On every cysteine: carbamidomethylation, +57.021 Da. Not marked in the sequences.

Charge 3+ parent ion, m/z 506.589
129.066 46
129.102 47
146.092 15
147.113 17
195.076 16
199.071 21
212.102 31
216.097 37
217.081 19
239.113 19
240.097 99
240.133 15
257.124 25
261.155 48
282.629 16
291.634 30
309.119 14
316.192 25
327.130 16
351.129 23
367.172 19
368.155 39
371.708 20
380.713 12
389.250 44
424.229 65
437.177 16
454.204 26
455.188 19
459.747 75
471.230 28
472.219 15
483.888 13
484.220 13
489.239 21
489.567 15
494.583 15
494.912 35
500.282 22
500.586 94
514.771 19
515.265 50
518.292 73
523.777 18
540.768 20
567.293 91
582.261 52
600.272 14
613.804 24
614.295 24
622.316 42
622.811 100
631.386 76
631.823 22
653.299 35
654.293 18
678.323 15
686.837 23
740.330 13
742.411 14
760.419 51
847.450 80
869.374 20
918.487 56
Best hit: QQQSQASEIEKNK, almost certain
Elemental formula: C61H104N20O25
Annotated peaks:
129.102 → y1-18
147.113 → y1
199.071 → internal SE-18
216.097 → internal QS
217.081 → internal SE
239.113 → b2-18
240.097 → b2-17
257.124 → b2
261.155 → y2
316.192 → y5(2+)
367.172 → b3-18
368.155 → b3-17
371.708 → y6-18(2+)
380.713 → y6(2+)
389.250 → y3
424.229 → y7(2+)
454.204 → b4-18
455.188 → b4-17
459.747 → y8(2+)
472.219 → b4
500.282 → y4-18
500.586 → prec-18(3+)
514.771 → y9-18(2+)
515.265 → y9-17(2+)
518.292 → y4
523.777 → y9(2+)
567.293 → y10(2+)
582.261 → b5-18
600.272 → b5
622.316 → y11-18(2+)
622.811 → y11-17(2+)
653.299 → b6-18
686.837 → y12-17(2+)
740.330 → b7-18
742.411 → y6-18
760.419 → y6
847.450 → y7
869.374 → b8-18
918.487 → y8

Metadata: These are HCD spectra. Origin: chemical peptide synthesis.